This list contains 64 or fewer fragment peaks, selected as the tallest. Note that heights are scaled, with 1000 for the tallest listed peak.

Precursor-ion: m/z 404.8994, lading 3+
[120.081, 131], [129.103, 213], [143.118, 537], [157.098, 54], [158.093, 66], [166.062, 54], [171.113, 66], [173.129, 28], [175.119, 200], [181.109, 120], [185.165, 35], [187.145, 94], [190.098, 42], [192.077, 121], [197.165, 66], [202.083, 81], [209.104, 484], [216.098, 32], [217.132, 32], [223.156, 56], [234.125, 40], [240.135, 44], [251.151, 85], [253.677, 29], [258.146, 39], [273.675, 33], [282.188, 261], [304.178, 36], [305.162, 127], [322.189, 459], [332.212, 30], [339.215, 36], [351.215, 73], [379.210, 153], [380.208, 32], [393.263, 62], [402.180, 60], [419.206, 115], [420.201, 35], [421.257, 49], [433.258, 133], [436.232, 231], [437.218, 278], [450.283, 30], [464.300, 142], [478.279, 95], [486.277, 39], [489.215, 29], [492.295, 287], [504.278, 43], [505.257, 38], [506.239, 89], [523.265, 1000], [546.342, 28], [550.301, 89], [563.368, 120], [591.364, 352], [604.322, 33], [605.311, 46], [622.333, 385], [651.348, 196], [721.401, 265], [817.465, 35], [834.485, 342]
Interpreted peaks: 175.119 = y1 | 322.189 = y2 | 436.232 = y3 | 523.265 = y4 | 622.333 = y5 | 721.401 = y6 | 834.485 = y7 | 486.277 = y8 2+ | 171.113 = b2 | 379.210 = b4 | 492.295 = b5 | 591.364 = b6 | 158.093 = y1-NH3 | 304.178 = y2-H2O | 305.162 = y2-NH3 | 419.206 = y3-NH3 | 505.257 = y4-H2O | 506.239 = y4-NH3 | 604.322 = y5-H2O | 605.311 = y5-NH3 | 817.465 = y7-NH3 | 143.118 = a2 | 351.215 = a4 | 464.300 = a5 | 563.368 = a6 | 181.109 = AH-CO internal | 202.083 = SN internal | 209.104 = AH internal | 223.156 = HL-CO internal | 251.151 = HL internal | 421.257 = AHLV internal | 120.081 = imm F | 380.208 = b4 iso1
Ranked matches: {"GLAHLVVSNFR": "99%"}
Mods: none; Molecular formula: C55H89N17O14; Calculated monoisotopic mass: 1211.6775 Da; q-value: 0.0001; Protein: Perforin-1 (Prf1, P10820); Protein positions: 412-422; Taxon: Mus musculus; Observed mass: 1211.676 Da

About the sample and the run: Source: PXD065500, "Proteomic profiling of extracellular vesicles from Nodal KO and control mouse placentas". The sample comes from Mus musculus. Proteolysis was carried out with trypsin. Analysis was carried out on Orbitrap Fusion.